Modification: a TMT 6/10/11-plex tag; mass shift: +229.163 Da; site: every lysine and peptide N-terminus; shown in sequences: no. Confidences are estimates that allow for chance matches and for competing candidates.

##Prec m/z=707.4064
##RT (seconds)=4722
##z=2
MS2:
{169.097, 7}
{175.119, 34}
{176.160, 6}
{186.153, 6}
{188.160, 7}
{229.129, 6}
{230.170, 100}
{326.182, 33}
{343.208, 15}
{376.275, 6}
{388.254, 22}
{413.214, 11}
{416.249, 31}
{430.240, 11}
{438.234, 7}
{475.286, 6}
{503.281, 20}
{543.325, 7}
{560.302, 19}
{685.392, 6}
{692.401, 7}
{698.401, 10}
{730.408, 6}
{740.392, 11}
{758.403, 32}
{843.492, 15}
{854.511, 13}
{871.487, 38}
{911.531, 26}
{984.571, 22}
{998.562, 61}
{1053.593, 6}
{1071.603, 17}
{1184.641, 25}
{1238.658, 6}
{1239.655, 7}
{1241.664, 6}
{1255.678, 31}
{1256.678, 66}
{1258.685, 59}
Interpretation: WSGPTLLSPAR (0.99)
Theoretical neutral mass: 1412.7979 Da | Intensity explained: 70% | Protein: SD07787p (Mipep, Q8T8Q1) | Stretches of unproven order: P4-T5, P9-A10
Peaks accounted for: 169.10 is int(PA), 175.12 is y_1, 229.13 is y_2-NH3, 230.17 is intact tag, 326.18 is y_3-NH3, 343.21 is y_3, 388.25 is a_1, 413.21 is y_4-NH3, 416.25 is b_1, 430.24 is y_4, 475.29 is a_2, 503.28 is b_2, 543.33 is y_5, 560.30 is b_3, 698.40 is prec-H2O^2, 730.41 is a_5, 740.39 is b_5-H2O, 758.40 is b_5, 843.49 is a_6, 854.51 is y_8, 871.49 is b_6, 911.53 is y_9, 984.57 is b_7, 998.56 is y_10, 1053.59 is b_8-H2O, 1071.60 is b_8

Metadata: Taxon: Drosophila melanogaster. The sample: run type: fraction series; strain: w1118; material: thorax (skeletal muscle), male; mixed conditions: age 1 week and 8 weeks; fraction: 10. Protease: trypsin. MS instrument: Orbitrap Fusion | fragmentation: HCD.